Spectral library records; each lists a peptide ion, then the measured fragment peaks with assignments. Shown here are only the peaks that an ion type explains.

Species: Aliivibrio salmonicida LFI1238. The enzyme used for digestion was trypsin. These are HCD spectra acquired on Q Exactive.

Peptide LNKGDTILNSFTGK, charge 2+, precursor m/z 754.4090
120.081 12 imm(F)
129.102 100 y1-H2O
130.086 9 y1-NH3
147.113 14 y1
186.123 10 y2-H2O
200.139 5 a2
204.134 29 y2
211.107 9 b2-NH3
228.134 17 b2
243.145 14 internal NK
274.103 3 internal GDT
287.171 4 y3-H2O
301.150 6 internal KGD
305.181 29 y3
338.219 3 b3-H2O
339.202 6 b3-NH3
356.229 3 b3
396.223 3 b4-NH3
413.250 4 b4
415.193 3 internal NKGD
452.250 10 y4
511.251 4 b5-NH3
528.278 6 b5
539.282 12 y5
629.324 3 b6
631.840 3 y12-H2O++
632.337 6 y12-NH3++
636.297 3 y6-NH3
640.845 30 y12++
653.324 17 y6
697.866 7 y13++
742.409 3 b7
745.405 3 p-H2O++
745.897 7 p-NH3++
766.408 22 y7
879.491 8 y8
980.540 10 y9
1095.567 8 y10
1134.579 3 y11-H2O
1135.576 4 y11-H2O isotope
1152.589 29 y11
1280.684 5 y12
Estimated confidence: 99%

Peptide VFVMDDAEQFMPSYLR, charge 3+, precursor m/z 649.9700
136.076 11 imm(Y)
158.092 3 y1-NH3
159.076 3 internal DA-CO
175.119 15 y1
185.092 4 internal PS
187.072 3 internal DA
201.087 6 internal AE
203.120 4 internal VM-CO
219.149 26 a2
231.061 2 internal DD
231.115 3 internal VM
240.098 5 internal EQ-H2O
247.144 27 b2
251.102 2 internal SY
258.108 3 internal EQ
271.175 3 y2-NH3
288.203 4 y2
302.098 4 internal DDA
316.113 2 internal DAE
318.179 15 y5++
329.146 2 internal AEQ
330.145 4 internal PSY-H2O
346.212 11 b3
348.155 6 internal PSY
362.101 5 internal MDD
431.141 4 internal DDAE
433.138 3 internal MDDA
451.265 4 y3
461.169 3 internal VMDD
538.298 11 y4
617.340 4 y5-H2O
618.323 6 y5-NH3
635.351 100 y5
707.309 4 b6
766.391 20 y6
778.343 4 b7
907.387 4 b8
913.460 20 y7
1035.448 5 b9
1041.516 5 y8
Estimated confidence: 99%

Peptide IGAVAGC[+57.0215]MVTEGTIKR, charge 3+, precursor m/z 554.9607
129.066 12 internal GA
133.043 19 imm(C(cam))
143.118 42 a2
158.093 7 y1-NH3
171.113 93 b2
173.129 7 internal VT-CO
175.119 51 y1
183.113 10 internal VT-H2O
197.128 19 internal TI-H2O
200.140 7 y3-NH3++
201.123 10 internal VT
215.139 19 internal TI
218.059 21 internal GC[+57.0215]
228.134 33 internal GAV
242.150 66 b3
289.096 37 internal AGC[+57.0215]
299.171 14 internal GAVA
303.214 18 y2
349.100 11 internal GC[+57.0215]M
402.733 9 y7++
420.138 9 internal AGC[+57.0215]M
574.368 45 y5
597.803 9 y10++
598.303 11 y10++ isotope
626.313 27 y11++
661.831 42 y12++
703.410 27 y6
711.364 9 y13++
775.401 17 y15++
787.437 7 y7-NH3
804.457 100 y7
903.526 48 y8
1034.568 23 y9
1194.597 8 y10
1251.616 16 y11
1322.660 9 y12
Estimated confidence: 99%

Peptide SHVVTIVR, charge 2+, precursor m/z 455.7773
72.081 7 imm(V)
86.097 22 imm(L/I)
110.071 13 imm(H)
158.092 2 y1-NH3
171.149 1 internal VV-CO
173.128 3 internal VT-CO
175.119 13 y1
197.103 17 a2
199.144 1 internal VV
201.123 3 internal VT
207.087 5 b2-H2O
209.139 6 internal HV-CO
215.139 2 internal TI
225.098 100 b2
237.134 4 internal HV
257.161 5 y2-NH3
274.187 1 y2
300.192 2 internal VVT
306.156 3 b3-H2O
324.166 20 b3
387.271 2 y3
412.260 9 y7++
423.234 2 b4
446.772 1 p-H2O++
488.319 8 y4
587.387 22 y5
686.455 19 y6
Estimated confidence: 99%

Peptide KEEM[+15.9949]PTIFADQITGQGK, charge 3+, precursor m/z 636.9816
147.113 36 y1
171.113 18 internal PT-CO
181.097 17 internal PT-H2O
186.124 12 y2-H2O
187.071 16 internal AD
187.144 10 internal TI-CO
191.118 16 internal FA-CO
197.128 12 internal TI-H2O
199.108 14 internal PT
204.134 45 y2
215.139 18 internal TI
219.113 17 internal FA
240.134 10 b2-H2O
244.093 27 internal DQ
287.135 10 internal TGQ
315.166 13 y3-NH3
334.139 15 internal FAD
357.660 35 b6-H2O++
366.665 19 b6++
389.214 47 y4
470.224 22 b4-CH4SO
490.262 100 y5
534.223 22 b4
603.346 46 y6
714.314 15 b6-H2O
714.379 17 y7-NH3
731.405 13 y7
732.325 13 b6
781.409 19 b7-CH4SO
845.407 51 b7
846.424 45 y8
917.469 21 y9
992.474 14 b8
1064.533 17 y10
Estimated confidence: 99%